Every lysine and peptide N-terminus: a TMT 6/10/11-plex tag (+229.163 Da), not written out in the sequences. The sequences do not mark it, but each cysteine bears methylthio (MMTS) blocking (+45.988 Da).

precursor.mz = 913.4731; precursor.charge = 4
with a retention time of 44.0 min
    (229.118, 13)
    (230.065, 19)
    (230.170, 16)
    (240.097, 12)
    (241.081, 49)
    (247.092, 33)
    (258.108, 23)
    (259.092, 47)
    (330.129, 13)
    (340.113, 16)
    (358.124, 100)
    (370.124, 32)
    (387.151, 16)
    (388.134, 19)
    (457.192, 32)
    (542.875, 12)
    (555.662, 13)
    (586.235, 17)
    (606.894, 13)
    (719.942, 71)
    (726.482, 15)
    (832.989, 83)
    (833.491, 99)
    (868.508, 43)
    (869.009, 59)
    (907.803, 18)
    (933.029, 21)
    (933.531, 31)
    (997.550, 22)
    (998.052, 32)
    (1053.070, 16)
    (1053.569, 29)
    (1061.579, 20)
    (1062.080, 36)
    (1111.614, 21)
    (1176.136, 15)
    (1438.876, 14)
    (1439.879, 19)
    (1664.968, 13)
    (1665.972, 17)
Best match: QVEEEAQEEEVQEEAPEPEEKPRPK, probability 0.90
Calculated monoisotopic mass: 3649.8568 Da
Bond coverage: 8 of 24
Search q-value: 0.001
From protein: Isoform B3e17 of Troponin T, fast skeletal muscle (Tnnt3, Q9QZ47-10)
Position in protein: 8-32
Species: Mus musculus
Residues whose order the peaks leave open: Q1-V11, P16-E17, P18-E19, E20-K21, P22-K25
Peaks accounted for:
- whole tag, 230.170
- internal EEA, 330.129
- internal EEE-H2O, 370.124
- internal QEE, 387.151
- internal EEE, 388.134
- y10^3, 555.662
- y6^2, 606.894
- y8^2, 719.942
- y4, 726.482
- y10^2, 832.989
- y10^2 13C, 833.491
- y11^2, 868.508
- y11^2 13C, 869.009
- y12^2, 933.029
- y12^2 13C, 933.531
- y13^2, 997.550
- y13^2 13C, 998.052
- y14-NH3^2, 1053.070
- y14-NH3^2 13C, 1053.569
- y14^2, 1061.579
- y14^2 13C, 1062.080
- y8, 1438.876
- y8 13C, 1439.879
- y10, 1664.968
- y10 13C, 1665.972

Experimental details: Organism of origin: Mus musculus. Sample conditions: strain: C57BL/6J; material: quadriceps muscle; extract: TiO2 phosphopeptide enrichment (acetyl-lysine flow-through); sex: female; mixed groups: young, aged, aged + Corylin, pooled reference. The peptides come from proteins digested with trypsin. The instrument was Orbitrap Fusion Lumos.